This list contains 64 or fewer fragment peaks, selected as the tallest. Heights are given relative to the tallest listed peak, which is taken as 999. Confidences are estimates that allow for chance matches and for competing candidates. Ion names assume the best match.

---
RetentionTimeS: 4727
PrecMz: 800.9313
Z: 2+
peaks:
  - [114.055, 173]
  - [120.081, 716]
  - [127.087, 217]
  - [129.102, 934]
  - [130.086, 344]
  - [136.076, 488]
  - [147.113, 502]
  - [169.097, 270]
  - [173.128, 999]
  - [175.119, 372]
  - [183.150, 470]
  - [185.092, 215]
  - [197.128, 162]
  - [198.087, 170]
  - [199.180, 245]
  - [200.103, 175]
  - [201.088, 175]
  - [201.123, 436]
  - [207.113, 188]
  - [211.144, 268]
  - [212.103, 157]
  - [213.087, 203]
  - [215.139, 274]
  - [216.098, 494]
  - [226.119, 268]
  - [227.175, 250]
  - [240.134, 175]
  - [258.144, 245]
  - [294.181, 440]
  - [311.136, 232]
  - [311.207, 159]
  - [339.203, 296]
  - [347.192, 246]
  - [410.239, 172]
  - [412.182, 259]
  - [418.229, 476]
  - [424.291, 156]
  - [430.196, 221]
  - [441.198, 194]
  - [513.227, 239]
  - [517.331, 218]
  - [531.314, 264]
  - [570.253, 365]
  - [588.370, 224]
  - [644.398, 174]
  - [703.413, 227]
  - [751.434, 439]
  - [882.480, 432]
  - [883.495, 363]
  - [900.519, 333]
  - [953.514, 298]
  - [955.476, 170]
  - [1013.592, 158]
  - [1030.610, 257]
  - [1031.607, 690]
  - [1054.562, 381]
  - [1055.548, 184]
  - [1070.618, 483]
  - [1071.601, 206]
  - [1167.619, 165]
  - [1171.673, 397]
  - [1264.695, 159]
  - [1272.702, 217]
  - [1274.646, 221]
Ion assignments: [(129.102, "y1-H2O+"), (147.113, "y1+"), (1070.618, "y10+"), (418.229, "y4+"), (1171.673, "y11+"), (570.253, "b6-H2O+"), (883.495, "y8-NH3+"), (130.086, "y1-NH3+"), (900.519, "y8+"), (531.314, "y5+"), (412.182, "b4-H2O+"), (347.192, "y3+"), (258.144, "y2-H2O+"), (513.227, "b5-H2O+"), (311.136, "b3-H2O+"), (430.196, "b4+"), (1272.702, "y12+"), (201.088, "b2+"), (644.398, "y6+"), (114.055, "b1+"), (1013.592, "y9+")]
Hits:
#1 [Acetyl]-ASQTTGIQQLLAAEK 99%
Chemical formula: C68H117N19O25 | Calculated monoisotopic mass: 1599.8468 Da | Mass error: +0.8 ppm | Share of listed intensity explained: 35% | Species: Dreissena polymorpha | Order taken from the database: A13-E14

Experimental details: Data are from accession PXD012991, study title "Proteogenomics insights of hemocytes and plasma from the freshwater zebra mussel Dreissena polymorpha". Organism(s): Dreissena polymorpha. Digestion: trypsin. Acquisition instrument: Q Exactive.